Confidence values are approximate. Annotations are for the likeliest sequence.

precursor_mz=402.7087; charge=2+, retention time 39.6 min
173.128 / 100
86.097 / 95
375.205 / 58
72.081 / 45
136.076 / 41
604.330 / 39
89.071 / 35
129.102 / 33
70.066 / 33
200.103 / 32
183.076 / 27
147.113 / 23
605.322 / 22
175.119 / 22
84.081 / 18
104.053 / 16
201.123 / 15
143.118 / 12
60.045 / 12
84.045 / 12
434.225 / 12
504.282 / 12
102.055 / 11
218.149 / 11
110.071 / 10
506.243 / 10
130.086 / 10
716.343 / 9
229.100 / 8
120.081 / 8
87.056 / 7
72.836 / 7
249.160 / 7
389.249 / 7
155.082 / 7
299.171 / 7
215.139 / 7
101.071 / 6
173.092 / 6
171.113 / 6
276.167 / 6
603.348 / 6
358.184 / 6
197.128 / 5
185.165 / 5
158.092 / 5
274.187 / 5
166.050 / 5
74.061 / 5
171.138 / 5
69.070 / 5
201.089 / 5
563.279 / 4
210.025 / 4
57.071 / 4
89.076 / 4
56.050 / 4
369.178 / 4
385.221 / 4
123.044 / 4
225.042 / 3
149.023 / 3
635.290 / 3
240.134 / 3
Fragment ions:
147.113  y1 +K
375.205  y3 +PM
506.243  y4 +M
200.103  b2 +AQ
299.171  b3 +V
129.102  y1-H2O
130.086  y1-NH3
716.343  y6-NH3
183.076  b2-NH3
70.066  immonium P
72.081  immonium V
84.045  immonium Q-NH3
84.081  immonium K-NH3
101.071  immonium Q
104.053  immonium M
Candidate sequences:
1) AQVMPMK (0.98)
Monoisotopic mass: 803.4034 Da; Mass error: -0.6 ppm; Backbone bonds with an ion: 4 of 6; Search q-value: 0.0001; Protein: ABC transporter F family member 1 (ABCF1, Q9FJH6); Organism: Arabidopsis thaliana; Neutral mass: 803.403 Da; Residues the ladder does not order: A1-Q2, P5-M6

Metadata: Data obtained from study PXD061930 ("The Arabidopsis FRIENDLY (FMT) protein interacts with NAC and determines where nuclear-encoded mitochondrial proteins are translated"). Organism: Arabidopsis thaliana. The study asks which proteins are near the Arabidopsis FRIENDLY (FMT) protein during translation, using TurboID proximity labelling. Seedlings expressing Turbo-FMT or the Turbo-YFP control were labelled with biotin, with or without prior cycloheximide to block translation. Biotinylated proteins were purified and identified by LC-MS/MS. Conditions of this sample: material: seedlings; time: 8 days growth, 6 h biotin labelling; medium: liquid medium; extract: streptavidin-purified biotinylated proteins, on-bead trypsin digest. Proteins were proteolysed with trypsin. The data come from Q Exactive Plus.